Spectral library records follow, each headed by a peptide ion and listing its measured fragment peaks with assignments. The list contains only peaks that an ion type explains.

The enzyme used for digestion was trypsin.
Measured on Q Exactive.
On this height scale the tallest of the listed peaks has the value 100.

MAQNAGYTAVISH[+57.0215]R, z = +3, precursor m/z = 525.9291
110.071 , 9 (immonium H)
129.066 , 6 (internal AG)
136.076 , 42 (immonium Y)
143.118 , 40 (internal AV-CO)
158.093 , 8 (y1-NH3)
171.113 , 18 (internal AV)
175.090 , 38 (a2)
175.119 , 22 (y1)
186.087 , 16 (internal NA)
200.103 , 12 (internal AQ)
203.085 , 14 (b2)
243.109 , 13 (internal QN)
282.120 , 8 (internal SH[+57.0215])
285.162 , 7 (y4²⁺)
314.146 , 10 (internal AQN)
331.144 , 6 (b3)
334.696 , 7 (y5²⁺)
369.200 , 13 (y2)
439.206 , 5 (y3-NH3)
456.232 , 62 (y3)
569.316 , 100 (y4)
668.385 , 63 (y5)
739.422 , 83 (y6)
840.470 , 97 (y7)
1003.532 , 20 (y8)
1060.555 , 67 (y9)
1131.594 , 32 (y10)
1245.635 , 13 (y11)
1355.677 , 23 (y12-H2O)
Match confidence: 90%